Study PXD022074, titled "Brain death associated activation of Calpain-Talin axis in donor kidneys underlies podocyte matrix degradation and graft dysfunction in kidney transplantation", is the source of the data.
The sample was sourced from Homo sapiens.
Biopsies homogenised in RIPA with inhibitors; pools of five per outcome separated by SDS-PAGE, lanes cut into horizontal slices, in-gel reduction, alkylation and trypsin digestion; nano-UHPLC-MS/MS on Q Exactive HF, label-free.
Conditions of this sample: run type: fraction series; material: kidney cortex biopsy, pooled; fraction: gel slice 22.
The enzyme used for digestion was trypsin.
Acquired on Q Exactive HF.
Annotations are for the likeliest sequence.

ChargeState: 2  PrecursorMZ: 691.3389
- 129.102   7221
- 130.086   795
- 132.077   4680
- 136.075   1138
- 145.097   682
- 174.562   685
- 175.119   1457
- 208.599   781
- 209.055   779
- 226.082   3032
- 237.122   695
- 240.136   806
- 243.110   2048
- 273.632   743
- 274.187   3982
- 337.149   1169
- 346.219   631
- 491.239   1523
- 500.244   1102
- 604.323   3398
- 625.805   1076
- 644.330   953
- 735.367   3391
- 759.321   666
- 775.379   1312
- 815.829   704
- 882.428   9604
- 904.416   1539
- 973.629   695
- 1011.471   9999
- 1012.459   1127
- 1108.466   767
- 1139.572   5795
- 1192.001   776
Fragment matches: 175.119 y1; 491.239 y4; 604.323 y5; 735.367 y6; 882.428 y7; 1011.471 y8; 1139.572 y9; 243.110 b2; 500.244 b4; 625.805 y10-NH3++; 226.082 b2-NH3
Likeliest peptide: NQKEFMLMNAR 0.99
Chemical formula: C58H96N18O17S2; Calculated monoisotopic mass: 1380.6642 Da; Precursor mass error: -0.7 ppm; Intensity explained: 56%; Backbone bonds with an ion: 7 of 10; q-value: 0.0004; From protein: Plasminogen receptor (KT) (PLGRKT, Q9HBL7); Observed mass: 1380.663 Da